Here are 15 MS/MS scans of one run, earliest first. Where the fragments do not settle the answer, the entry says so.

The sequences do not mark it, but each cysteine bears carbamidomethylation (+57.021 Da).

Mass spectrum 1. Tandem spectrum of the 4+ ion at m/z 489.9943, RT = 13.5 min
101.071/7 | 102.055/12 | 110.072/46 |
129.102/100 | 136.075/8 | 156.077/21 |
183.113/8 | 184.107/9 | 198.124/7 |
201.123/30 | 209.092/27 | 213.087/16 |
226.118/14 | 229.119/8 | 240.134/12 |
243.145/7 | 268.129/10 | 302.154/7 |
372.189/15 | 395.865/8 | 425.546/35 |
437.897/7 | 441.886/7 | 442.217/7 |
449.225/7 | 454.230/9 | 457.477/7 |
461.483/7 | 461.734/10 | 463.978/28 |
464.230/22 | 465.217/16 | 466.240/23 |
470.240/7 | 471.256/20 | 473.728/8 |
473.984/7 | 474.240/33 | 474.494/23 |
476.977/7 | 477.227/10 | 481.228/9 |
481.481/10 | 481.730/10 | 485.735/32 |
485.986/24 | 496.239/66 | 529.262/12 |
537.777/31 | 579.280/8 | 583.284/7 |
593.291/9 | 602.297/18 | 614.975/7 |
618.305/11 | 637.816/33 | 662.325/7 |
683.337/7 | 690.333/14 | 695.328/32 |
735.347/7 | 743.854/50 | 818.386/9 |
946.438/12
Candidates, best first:
1) NKEVPDAEKQQSHQRY	99%
Explained intensity: 59%
Taxon: Homo sapiens
Peak annotations: {"y12+++": 496.239, "y12++": 743.854, "imm. H": 110.072, "y10+++": 425.546, "y10++": 637.816, "prec-NH3++++": 485.735, "y11++": 695.328, "y8++": 537.777, "int EV-CO": 201.123, "prec-NH3++++ M+1": 485.986, "y3": 466.240, "b4": 471.256, "y9++": 602.297, "int PD": 213.087, "y7-NH3++": 465.217, "b3": 372.189, "y5": 690.333, "b2-NH3": 226.118, "imm. E": 102.055, "y13+++": 529.262, "y15++++ M+1": 461.734, "b4-NH3": 454.230, "y9-H2O++": 593.291, "y6": 818.386, "imm. Y": 136.075, "int EV": 229.119, "y7++": 473.728, "b6": 683.337, "b2": 243.145, "y15++++": 461.483, "y15+++": 614.975, "y4++": 302.154, "y12-NH3++": 735.347, "imm. Q": 101.071}

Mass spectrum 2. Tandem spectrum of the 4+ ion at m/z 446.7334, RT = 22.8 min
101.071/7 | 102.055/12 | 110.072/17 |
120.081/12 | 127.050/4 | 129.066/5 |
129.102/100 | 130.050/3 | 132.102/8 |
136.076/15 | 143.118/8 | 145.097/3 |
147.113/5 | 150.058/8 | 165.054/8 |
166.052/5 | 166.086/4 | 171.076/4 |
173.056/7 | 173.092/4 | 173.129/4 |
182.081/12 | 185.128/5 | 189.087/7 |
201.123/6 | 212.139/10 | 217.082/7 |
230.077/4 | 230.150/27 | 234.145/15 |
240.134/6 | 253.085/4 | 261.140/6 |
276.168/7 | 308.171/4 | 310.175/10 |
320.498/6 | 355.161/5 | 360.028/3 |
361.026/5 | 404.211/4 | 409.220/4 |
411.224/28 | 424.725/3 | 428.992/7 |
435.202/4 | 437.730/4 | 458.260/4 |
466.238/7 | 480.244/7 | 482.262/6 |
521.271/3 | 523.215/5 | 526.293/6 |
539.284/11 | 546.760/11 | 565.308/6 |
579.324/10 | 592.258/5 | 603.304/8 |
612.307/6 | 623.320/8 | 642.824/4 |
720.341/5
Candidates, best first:
1) GIHSALLDEKKDQDSK	99%
Explained intensity: 42%
Taxon: Homo sapiens
Peak annotations: {"y1-H2O": 129.102, "imm. H": 110.072, "y2": 234.145, "imm. E": 102.055, "y9++": 546.760, "b6": 579.324, "a2": 143.118, "y10++": 603.304, "b5": 466.238, "y8-H2O++": 480.244, "imm. Q": 101.071, "y1": 147.113, "y6": 720.341, "y5": 592.258, "y14++++": 404.211, "y3-H2O++": 166.086, "b3": 308.171, "y7++": 424.725}
Further peaks fit a co-eluting peptide: KTVEKITSEGGDGATKY (4+, m/z 446.73): y1 182.081, b2 230.150, y2 310.175, y3 411.224, b4 458.260, y4 482.262, y5 539.284

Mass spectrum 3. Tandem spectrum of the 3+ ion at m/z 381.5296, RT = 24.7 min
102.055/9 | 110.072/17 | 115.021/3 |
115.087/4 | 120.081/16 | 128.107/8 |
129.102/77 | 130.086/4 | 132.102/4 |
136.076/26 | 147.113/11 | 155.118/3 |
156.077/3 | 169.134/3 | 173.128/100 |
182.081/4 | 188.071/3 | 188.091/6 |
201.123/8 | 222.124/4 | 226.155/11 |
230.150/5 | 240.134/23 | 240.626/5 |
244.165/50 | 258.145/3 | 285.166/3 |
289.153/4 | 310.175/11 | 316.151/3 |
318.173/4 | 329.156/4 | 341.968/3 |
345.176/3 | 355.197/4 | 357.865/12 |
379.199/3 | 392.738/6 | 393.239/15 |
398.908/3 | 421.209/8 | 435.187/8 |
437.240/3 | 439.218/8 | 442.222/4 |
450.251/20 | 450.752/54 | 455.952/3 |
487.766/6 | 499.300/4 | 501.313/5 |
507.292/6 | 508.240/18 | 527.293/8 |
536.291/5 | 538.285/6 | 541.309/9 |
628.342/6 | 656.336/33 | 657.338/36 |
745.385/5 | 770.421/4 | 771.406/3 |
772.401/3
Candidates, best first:
1) TKDYPVEKY	90%
Explained intensity: 14%
Taxon: Homo sapiens
Peak annotations: {"imm. Y": 136.076, "b4": 508.240, "y2": 310.175, "imm. E": 102.055, "y3-H2O": 421.209, "y3": 439.218, "y4": 538.285, "b2": 230.150, "y5++": 318.173, "y1": 182.081, "b3": 345.176}

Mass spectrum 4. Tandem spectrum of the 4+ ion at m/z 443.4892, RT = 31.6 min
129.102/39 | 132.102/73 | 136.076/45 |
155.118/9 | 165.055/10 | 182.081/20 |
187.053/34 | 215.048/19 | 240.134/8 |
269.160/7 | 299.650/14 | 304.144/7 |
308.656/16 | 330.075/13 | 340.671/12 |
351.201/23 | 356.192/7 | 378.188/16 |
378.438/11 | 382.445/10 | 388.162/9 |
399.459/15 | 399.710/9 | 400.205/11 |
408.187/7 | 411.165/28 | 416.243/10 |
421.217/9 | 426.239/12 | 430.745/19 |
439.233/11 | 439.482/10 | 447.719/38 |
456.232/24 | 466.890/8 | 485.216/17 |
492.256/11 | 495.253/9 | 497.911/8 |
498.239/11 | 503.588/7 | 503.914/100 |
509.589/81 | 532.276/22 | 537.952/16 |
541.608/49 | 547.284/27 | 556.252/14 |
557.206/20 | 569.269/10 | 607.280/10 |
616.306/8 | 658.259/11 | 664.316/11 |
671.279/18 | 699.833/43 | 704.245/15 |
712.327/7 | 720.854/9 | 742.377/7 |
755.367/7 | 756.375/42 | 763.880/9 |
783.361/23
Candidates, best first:
1) KAERPDVDEKRSDLL	60%
Peak annotations: {"b13+++": 509.589, "y1": 132.102, "b8-NH3++": 447.719, "b14+++": 547.284, "b8++": 456.232, "y7++": 430.745, "b6-NH3++": 340.671, "prec-NH3++++": 439.233, "prec-NH3++++ M+1": 439.482, "b13++": 763.880, "b13-NH3++": 755.367}

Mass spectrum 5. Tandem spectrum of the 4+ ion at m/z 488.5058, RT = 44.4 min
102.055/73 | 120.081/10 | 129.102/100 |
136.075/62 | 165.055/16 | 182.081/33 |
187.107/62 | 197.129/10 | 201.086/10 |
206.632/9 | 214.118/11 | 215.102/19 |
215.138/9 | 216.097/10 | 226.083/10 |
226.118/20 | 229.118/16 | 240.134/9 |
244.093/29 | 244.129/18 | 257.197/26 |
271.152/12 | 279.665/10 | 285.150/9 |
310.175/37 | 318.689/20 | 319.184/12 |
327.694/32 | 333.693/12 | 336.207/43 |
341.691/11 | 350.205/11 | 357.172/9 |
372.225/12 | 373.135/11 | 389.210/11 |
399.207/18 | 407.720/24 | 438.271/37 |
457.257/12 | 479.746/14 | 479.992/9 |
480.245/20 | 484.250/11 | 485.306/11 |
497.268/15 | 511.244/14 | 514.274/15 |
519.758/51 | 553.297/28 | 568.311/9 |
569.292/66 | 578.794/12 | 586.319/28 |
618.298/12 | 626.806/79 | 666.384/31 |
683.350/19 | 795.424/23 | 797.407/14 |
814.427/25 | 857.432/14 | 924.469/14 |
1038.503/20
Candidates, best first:
1) KKEAELDVNEELDKKY	99%
Explained intensity: 80%
Taxon: Homo sapiens
Peak annotations: {"b2++": 129.102, "y10++": 626.806, "imm. E": 102.055, "y9++": 569.292, "imm. Y": 136.075, "int DV-CO": 187.107, "y8++": 519.758, "y3": 438.271, "y2": 310.175, "y1": 182.081, "y5": 666.384, "int NE": 244.093, "y4": 553.297, "b5": 586.319, "b2": 257.197, "b7": 814.427, "b7++": 407.720, "y6": 795.424, "y8": 1038.503, "y11++": 683.350, "int DV": 215.102, "int DK": 244.129, "b7-NH3++": 399.207, "int LD": 229.118, "b9++": 514.274, "b7-NH3": 797.407, "y8-NH3++": 511.244, "y7": 924.469, "int DKK": 372.225, "b10++": 578.794, "y5++": 333.693, "b8++": 457.257, "y10-NH3++": 618.298, "prec-NH3++++": 484.250, "b6++": 350.205, "y6-H2O++": 389.210, "int VN": 214.118, "int LDKK": 485.306, "int NEE": 373.135, "b6-NH3++": 341.691, "int EA": 201.086, "int NE-H2O": 226.083, "int NE-CO": 216.097, "b5-H2O": 568.311, "b5-NH3++": 285.150}

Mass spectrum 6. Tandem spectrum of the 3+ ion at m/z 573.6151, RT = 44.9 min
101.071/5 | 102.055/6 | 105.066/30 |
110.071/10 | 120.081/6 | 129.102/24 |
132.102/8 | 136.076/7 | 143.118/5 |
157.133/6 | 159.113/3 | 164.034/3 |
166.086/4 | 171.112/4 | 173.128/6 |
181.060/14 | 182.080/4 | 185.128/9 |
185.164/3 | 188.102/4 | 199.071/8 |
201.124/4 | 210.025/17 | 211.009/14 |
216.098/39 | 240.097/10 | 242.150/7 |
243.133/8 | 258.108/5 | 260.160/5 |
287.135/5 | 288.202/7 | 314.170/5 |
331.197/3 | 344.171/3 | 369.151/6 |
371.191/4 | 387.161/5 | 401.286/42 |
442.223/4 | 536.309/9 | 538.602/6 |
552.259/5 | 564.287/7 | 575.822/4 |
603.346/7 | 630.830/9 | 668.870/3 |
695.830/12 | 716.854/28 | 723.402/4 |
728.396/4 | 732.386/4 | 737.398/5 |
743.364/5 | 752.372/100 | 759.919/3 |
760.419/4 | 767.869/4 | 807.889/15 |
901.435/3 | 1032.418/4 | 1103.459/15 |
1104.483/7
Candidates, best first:
1) SQAGDRPSSTESDLRL	99%
Explained intensity: 46%
Taxon: Homo sapiens
Peak annotations: {"y14++": 752.372, "y3": 401.286, "b2": 216.098, "y13++": 716.854, "y15-NH3++": 807.889, "y11++": 630.830, "y1": 132.102, "b2-NH3": 199.071, "y2": 288.202, "y5": 603.346, "imm. E": 102.055, "y14-H2O++": 743.364, "b3": 287.135, "imm. Q": 101.071, "y6": 732.386, "a2": 188.102}

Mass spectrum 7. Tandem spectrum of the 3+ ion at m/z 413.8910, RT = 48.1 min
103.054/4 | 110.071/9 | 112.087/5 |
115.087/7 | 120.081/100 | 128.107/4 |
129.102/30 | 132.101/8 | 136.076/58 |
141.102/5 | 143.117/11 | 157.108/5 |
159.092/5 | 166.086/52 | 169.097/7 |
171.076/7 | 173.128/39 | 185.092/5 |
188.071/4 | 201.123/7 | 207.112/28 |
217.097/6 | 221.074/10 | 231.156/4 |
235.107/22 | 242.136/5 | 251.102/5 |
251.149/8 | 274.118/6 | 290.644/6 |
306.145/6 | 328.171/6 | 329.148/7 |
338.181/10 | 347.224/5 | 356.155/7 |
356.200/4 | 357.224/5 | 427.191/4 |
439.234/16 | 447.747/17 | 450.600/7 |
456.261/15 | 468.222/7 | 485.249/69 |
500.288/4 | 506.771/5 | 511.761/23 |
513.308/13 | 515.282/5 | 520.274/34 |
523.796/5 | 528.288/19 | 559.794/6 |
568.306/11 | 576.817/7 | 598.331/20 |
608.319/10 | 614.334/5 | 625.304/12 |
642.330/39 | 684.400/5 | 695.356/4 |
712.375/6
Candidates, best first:
1) SIRGNNIRYF	99%
Explained intensity: 64%
Taxon: Homo sapiens
Peak annotations: {"imm. F": 120.081, "y3": 485.249, "imm. Y": 136.076, "y1": 166.086, "a2": 173.128, "b6": 642.330, "y8++": 520.274, "y8-NH3++": 511.761, "y4": 598.331, "b5": 528.288, "b8-NH3++": 447.747, "b8++": 456.261, "b6-NH3": 625.304, "y9-NH3++": 568.306, "y3-NH3": 468.222, "y9++": 576.817, "y2": 329.148, "b2": 201.123, "y5": 712.375, "int RGN": 328.171, "imm. R-NH3": 112.087, "a6": 614.334, "b3": 357.224, "y5-NH3": 695.356}

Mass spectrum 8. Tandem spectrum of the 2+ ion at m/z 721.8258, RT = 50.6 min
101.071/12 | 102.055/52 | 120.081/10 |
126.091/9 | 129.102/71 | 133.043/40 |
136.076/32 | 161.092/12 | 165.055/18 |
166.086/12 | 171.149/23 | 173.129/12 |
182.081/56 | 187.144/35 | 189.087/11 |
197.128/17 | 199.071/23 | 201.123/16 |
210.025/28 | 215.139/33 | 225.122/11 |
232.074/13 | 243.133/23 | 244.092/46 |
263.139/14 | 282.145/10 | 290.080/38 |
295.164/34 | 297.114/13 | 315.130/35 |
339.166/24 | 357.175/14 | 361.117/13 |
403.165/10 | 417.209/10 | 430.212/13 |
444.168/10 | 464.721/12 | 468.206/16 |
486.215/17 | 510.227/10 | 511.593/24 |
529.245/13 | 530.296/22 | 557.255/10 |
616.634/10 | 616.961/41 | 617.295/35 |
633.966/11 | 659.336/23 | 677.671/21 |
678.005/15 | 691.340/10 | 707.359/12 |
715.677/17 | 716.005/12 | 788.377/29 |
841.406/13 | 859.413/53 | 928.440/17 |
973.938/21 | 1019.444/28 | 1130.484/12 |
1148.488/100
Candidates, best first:
1) GGSSKIEEACEIY	99%
Explained intensity: 38%
Taxon: Homo sapiens
Peak annotations: {"b11": 1148.488, "y1": 182.081, "b9": 859.413, "imm. E": 102.055, "imm. C(cam)": 133.043, "y2": 295.164, "imm. Y": 136.076, "b8": 788.377, "b10": 1019.444, "b7": 659.336, "b6": 530.296, "int EAC": 361.117, "b9++": 430.212, "b9-H2O": 841.406, "b11-H2O": 1130.484, "b5": 417.209, "int CEI": 403.165, "b10++": 510.227}

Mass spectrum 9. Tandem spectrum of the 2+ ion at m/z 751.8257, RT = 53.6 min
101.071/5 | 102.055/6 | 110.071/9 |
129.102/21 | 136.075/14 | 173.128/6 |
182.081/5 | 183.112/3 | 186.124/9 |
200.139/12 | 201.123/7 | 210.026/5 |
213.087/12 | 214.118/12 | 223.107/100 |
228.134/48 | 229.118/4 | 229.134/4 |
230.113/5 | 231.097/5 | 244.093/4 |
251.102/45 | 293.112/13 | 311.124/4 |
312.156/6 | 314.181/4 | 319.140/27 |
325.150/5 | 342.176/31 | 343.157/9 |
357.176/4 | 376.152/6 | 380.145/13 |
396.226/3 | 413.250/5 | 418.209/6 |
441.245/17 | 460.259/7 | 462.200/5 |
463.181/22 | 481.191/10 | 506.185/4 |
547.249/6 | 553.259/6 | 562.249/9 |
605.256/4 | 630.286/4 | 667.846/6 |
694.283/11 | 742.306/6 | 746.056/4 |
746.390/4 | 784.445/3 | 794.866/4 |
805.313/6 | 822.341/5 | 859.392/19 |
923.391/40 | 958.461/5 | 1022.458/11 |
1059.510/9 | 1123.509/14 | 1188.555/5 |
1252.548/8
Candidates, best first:
1) SYETVTQM[+15.9949]EVHY	99%
Explained intensity: 67%
Taxon: Homo sapiens
Peak annotations: {"a2": 223.107, "b2": 251.102, "y7": 923.391, "y2": 319.140, "b4-H2O": 463.181, "y7-CH4SO": 859.392, "imm. Y": 136.075, "y9": 1123.509, "b3": 380.145, "int YE": 293.112, "int ET-H2O": 213.087, "y8": 1022.458, "y5": 694.283, "b4": 481.191, "y9-CH4SO": 1059.510, "y9++": 562.249, "imm. H": 110.071, "y10": 1252.548, "int TV": 201.123, "y9-H2O++": 553.259, "int M[+15.9949]EV": 376.152, "y4": 547.249, "int TV-CO": 173.128, "imm. E": 102.055, "y3": 418.209, "y6-NH3": 805.313, "y8-CH4SO": 958.461, "y6": 822.341, "int ET": 231.097, "y1": 182.081, "y7++": 462.200, "imm. Q": 101.071, "y10-CH4SO": 1188.555, "int TQ": 230.113, "y5-CH4SO": 630.286, "int EV": 229.118, "int TV-H2O": 183.112}

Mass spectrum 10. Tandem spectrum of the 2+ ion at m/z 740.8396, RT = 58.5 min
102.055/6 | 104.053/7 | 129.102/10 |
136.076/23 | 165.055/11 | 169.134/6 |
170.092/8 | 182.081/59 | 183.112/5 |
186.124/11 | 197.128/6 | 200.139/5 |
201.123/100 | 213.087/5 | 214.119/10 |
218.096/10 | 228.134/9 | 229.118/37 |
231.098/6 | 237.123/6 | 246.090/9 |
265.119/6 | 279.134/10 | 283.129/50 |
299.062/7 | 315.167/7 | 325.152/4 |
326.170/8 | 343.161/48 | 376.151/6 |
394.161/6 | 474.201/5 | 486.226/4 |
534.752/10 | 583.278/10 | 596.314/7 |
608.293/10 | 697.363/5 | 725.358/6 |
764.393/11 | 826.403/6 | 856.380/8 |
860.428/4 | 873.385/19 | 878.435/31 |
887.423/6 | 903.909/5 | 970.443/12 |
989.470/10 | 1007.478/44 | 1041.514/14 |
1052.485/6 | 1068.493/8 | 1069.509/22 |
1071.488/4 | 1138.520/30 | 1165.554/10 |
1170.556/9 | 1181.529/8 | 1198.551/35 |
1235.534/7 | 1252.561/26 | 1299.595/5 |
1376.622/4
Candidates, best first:
1) DLNMENRPVETY	99%
Explained intensity: 81%
Taxon: Homo sapiens
Peak annotations: {"a2": 201.123, "y1": 182.081, "y2": 283.129, "b3": 343.161, "y8": 1007.478, "b2": 229.118, "b10": 1198.551, "y7": 878.435, "y9": 1138.520, "y10": 1252.561, "imm. Y": 136.076, "b9": 1069.509, "b7": 873.385, "a9": 1041.514, "b8": 970.443, "y6": 764.393, "int NM-CO": 218.096, "y8-H2O": 989.470, "y5": 608.293, "int LN": 228.134, "a10": 1170.556, "int NM": 246.090, "b10-NH3": 1181.529, "int PVE": 326.170, "imm. M": 104.053, "y10-NH3": 1235.534, "a3": 315.167, "y2-H2O": 265.119, "y3-H2O": 394.161, "int ET": 231.098, "imm. E": 102.055, "int PV-CO": 169.134, "int PV": 197.128, "b9-NH3": 1052.485, "int ET-H2O": 213.087, "b4": 474.201, "b11": 1299.595, "int LN-CO": 200.139, "y7-H2O": 860.428, "b3-H2O": 325.152}

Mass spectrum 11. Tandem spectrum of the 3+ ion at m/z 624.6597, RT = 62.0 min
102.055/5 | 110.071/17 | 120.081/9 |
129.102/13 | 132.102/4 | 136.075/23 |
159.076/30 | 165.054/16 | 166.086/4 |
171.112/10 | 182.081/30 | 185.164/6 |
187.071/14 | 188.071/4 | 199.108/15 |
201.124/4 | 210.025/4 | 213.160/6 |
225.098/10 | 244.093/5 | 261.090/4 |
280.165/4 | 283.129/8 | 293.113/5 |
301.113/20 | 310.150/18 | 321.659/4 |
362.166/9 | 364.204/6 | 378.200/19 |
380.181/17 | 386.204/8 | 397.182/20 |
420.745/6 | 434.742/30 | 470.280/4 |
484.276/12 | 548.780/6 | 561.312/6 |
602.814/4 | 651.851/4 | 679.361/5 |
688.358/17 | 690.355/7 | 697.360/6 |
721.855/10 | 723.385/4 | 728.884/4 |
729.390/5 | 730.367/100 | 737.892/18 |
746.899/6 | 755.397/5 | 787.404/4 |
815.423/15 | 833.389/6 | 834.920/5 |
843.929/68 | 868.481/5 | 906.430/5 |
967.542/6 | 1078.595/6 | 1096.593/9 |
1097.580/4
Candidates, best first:
1) TAHSPTPVAPHPVTVPTY	90%
Explained intensity: 27%
Taxon: Homo sapiens
Peak annotations: {"y1": 182.081, "imm. Y": 136.075, "b4": 397.182, "b15-H2O++": 737.892, "b3": 310.150, "y3": 380.181, "b14-H2O++": 688.358, "imm. H": 110.071, "y3-H2O": 362.166, "y2": 283.129, "b15++": 746.899, "b14++": 697.360, "b11++": 548.780, "y14-H2O++": 729.390, "y6": 679.361}
Further peaks fit a co-eluting peptide: DAGGIPRTAQSEETRVW (3+, m/z 624.97): b2 187.071, b3 244.093, b4 301.113, y4 561.312, y5 690.355, y7 906.430

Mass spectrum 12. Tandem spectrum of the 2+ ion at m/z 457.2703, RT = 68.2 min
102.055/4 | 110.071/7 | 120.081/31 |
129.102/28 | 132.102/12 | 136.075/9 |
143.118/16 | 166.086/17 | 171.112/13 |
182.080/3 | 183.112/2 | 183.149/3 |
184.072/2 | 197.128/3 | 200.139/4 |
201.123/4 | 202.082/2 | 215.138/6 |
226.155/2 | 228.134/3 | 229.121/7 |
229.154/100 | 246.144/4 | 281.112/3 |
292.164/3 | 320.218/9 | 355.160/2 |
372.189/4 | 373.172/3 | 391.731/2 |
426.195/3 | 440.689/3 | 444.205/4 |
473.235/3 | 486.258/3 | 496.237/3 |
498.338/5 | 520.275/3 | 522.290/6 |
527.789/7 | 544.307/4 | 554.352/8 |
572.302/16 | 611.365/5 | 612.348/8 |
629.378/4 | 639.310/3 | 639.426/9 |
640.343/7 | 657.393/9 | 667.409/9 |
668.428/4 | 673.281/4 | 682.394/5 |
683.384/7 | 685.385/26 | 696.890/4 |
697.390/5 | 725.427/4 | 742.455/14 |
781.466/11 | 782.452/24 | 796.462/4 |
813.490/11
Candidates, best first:
1) KAGDTVIPL	99%
Explained intensity: 34%
Taxon: Homo sapiens
Peak annotations: {"y2": 229.154, "b7": 685.385, "b6": 572.302, "y1": 132.102, "a7": 657.393, "b4": 372.189, "b2": 200.139, "a6": 544.307, "b5": 473.235, "int GDTV": 373.172, "b2-NH3": 183.112, "b4-NH3": 355.160}

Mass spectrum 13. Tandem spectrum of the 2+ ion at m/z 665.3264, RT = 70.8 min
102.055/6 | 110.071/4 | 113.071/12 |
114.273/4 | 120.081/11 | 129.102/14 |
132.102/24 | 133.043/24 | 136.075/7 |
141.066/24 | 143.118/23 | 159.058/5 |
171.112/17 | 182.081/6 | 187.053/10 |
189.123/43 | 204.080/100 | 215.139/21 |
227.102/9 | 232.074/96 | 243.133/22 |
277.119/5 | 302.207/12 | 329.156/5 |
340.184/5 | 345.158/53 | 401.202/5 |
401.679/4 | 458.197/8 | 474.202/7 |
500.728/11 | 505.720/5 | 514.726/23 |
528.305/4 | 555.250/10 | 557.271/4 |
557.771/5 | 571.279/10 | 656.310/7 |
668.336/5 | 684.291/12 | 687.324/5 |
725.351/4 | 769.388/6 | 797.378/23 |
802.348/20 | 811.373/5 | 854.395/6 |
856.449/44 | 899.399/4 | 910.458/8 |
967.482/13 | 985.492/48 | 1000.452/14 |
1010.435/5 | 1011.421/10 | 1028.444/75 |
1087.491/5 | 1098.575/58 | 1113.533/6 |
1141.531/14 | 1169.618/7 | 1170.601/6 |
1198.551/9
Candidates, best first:
1) CALEGRDPELGL	99%
Explained intensity: 76%
Taxon: Homo sapiens
Peak annotations: {"a2": 204.080, "b2": 232.074, "b9": 1028.444, "y10": 1098.575, "b3": 345.158, "y9": 985.492, "y8": 856.449, "y2": 189.123, "y1": 132.102, "a1": 133.043, "b9++": 514.726, "int LE": 243.133, "int LE-CO": 215.139, "b7": 802.348, "y2-H2O": 171.112, "b10": 1141.531, "a9": 1000.452, "y9-H2O": 967.482, "y3": 302.207, "b9-NH3": 1011.421, "b11": 1198.551, "int PE": 227.102, "int EGRD": 458.197, "b4": 474.202, "y11": 1169.618, "imm. E": 102.055, "a10": 1113.533, "b6": 687.324, "int GRD": 329.156, "int PEL": 340.184, "b9-H2O++": 505.720, "b9-H2O": 1010.435, "b8": 899.399, "y5": 528.305, "b7++": 401.679}

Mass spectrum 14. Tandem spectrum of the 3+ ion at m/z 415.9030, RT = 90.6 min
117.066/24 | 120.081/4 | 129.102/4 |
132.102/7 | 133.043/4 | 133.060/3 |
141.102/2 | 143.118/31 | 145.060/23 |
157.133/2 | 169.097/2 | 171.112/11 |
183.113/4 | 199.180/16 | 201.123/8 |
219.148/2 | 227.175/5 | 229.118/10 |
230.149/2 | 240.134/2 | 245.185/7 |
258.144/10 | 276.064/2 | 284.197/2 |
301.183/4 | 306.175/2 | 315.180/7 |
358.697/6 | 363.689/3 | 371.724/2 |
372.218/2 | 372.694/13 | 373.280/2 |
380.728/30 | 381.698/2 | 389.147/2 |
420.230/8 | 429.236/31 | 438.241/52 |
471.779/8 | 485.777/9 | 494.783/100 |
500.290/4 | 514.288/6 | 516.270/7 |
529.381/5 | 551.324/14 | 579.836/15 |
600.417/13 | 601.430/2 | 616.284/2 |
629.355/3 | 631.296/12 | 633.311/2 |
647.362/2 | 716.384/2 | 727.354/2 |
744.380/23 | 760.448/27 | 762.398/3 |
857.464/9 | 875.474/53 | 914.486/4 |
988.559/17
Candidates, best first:
1) SGILDCARKIL	99%
Explained intensity: 77%
Taxon: Homo sapiens
Peak annotations: {"y8++": 494.783, "y7": 875.474, "y7++": 438.241, "int GI-CO": 143.118, "y7-H2O++": 429.236, "y6++": 380.728, "y6": 760.448, "a2": 117.066, "b2": 145.060, "y8": 988.559, "y10++": 579.836, "y9++": 551.324, "y5": 600.417, "int GI": 171.112, "int LD": 229.118, "b3": 258.144, "y7-H2O": 857.464, "y8-H2O++": 485.777, "int LD-CO": 201.123, "int CARK": 516.270, "y1": 132.102, "y2": 245.185, "y2-H2O": 227.175, "y4": 529.381, "imm. C(cam)": 133.043, "b3-H2O": 240.134, "int LDC": 389.147, "a3": 230.149, "y6-NH3++": 372.218, "y3": 373.280, "int GIL": 284.197, "int DC": 276.064}

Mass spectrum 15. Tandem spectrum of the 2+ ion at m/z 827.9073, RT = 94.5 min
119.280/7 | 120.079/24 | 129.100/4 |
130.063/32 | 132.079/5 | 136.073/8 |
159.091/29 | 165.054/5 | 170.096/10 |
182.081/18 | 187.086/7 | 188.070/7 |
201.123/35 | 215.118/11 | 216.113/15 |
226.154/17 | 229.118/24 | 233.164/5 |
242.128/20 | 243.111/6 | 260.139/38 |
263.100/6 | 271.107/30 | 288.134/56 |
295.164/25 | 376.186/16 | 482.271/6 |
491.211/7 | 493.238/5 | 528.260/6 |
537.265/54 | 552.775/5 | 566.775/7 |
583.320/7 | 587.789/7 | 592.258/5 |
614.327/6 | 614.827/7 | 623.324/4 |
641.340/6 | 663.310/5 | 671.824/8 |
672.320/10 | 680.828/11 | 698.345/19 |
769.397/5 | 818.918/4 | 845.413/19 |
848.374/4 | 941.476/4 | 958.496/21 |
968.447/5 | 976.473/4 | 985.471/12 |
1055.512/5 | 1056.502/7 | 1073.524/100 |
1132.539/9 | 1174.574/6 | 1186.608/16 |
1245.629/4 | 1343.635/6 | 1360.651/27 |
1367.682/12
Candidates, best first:
1) WTPKQQTDFLDIY	99%
Explained intensity: 42%
Taxon: Homo sapiens
Peak annotations: {"b2": 288.134, "a2": 260.139, "imm. W": 159.091, "b11": 1360.651, "y2": 295.164, "imm. F": 120.079, "int PKQQTD": 698.345, "y1": 182.081, "int DFL": 376.186, "y11": 1367.682, "b8": 985.471, "b11++": 680.828, "b11-NH3++": 672.320, "b9": 1132.539, "b11-H2O++": 671.824, "imm. Y": 136.073, "int PKQQT": 583.320, "b9++": 566.775, "int DFLD": 491.211, "int PKQQ": 482.271, "b5": 641.340, "b11-NH3": 1343.635, "b8++": 493.238, "b8-NH3": 968.447, "b6": 769.397, "b10": 1245.629}

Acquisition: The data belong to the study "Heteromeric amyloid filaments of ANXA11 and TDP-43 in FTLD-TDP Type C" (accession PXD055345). The analysed material came from Homo sapiens. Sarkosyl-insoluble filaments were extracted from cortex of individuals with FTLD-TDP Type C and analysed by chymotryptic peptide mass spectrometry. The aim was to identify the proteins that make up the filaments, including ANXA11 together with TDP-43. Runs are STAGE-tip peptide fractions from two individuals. Conditions of this sample: material: prefrontal cortex, sarkosyl-insoluble filament extract; clinical group: FTLD-TDP type C; extract: sarkosyl-insoluble, chymotrypsin digest; fraction: 1. Protease used: chymotrypsin. The instrument in this experiment was Q Exactive Plus; ions were fragmented by HCD.